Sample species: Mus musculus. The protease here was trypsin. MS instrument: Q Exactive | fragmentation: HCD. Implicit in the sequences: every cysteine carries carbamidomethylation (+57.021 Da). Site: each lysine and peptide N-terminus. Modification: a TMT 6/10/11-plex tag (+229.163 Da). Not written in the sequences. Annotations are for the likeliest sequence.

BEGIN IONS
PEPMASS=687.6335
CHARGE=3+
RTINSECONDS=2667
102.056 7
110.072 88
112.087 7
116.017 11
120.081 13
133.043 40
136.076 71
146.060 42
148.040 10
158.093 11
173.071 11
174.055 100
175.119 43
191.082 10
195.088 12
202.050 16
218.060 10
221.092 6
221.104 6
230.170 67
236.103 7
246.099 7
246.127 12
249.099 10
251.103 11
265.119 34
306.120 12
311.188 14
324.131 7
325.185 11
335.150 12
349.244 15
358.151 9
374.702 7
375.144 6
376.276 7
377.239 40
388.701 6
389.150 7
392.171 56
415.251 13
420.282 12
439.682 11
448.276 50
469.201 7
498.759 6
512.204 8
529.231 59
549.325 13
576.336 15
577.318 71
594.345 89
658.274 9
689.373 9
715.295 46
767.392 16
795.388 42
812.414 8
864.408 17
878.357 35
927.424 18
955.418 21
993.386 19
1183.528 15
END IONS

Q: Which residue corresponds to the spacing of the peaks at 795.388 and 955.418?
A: The observed gap, 160.030, agrees with the residue mass of cysteine (C) with carbamidomethylation, 160.031.

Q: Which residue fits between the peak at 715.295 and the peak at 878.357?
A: Delta = 163.062; match: tyrosine (Y) (residue mass 163.063).

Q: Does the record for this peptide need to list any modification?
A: Yes, this peptide has dioxidation on W4.

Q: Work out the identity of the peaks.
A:
110.072 → imm(H)
577.318 → b3
136.076 → imm(Y)
230.170 → tag ion
529.231 → y4
392.171 → y3
448.276 → b2
715.295 → y6
175.119 → y1
795.388 → b4
133.043 → imm(C(cam))
377.239 → b1
878.357 → y7
265.119 → y4++
955.418 → b5
993.386 → y8
927.424 → a5
767.392 → a4
349.244 → a1
1183.528 → b7
549.325 → a3
120.081 → imm(F)
306.120 → internal GEH-H2O
420.282 → a2
195.088 → internal HG
335.150 → y2
158.093 → y1-NH3
439.682 → y7++
218.060 → internal GC
658.274 → y5
358.151 → y6++
512.204 → y4-NH3
112.087 → imm(R-NH3)
102.056 → imm(E)
389.150 → internal CLD
324.131 → internal GEH
221.092 → internal YG
375.144 → y3-NH3

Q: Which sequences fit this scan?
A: FAEW[Dioxidation]CLDYGEHGCR
Confidence: 90%

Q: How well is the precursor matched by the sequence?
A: The calculated value is m/z 687.6313, and the resulting error is +3.3 ppm.

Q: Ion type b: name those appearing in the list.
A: b1, b2, b3, b4, b5 and b7.

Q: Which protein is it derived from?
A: Glutathione S-transferase LANCL1 (Lancl1, O89112), residues 351 to 364.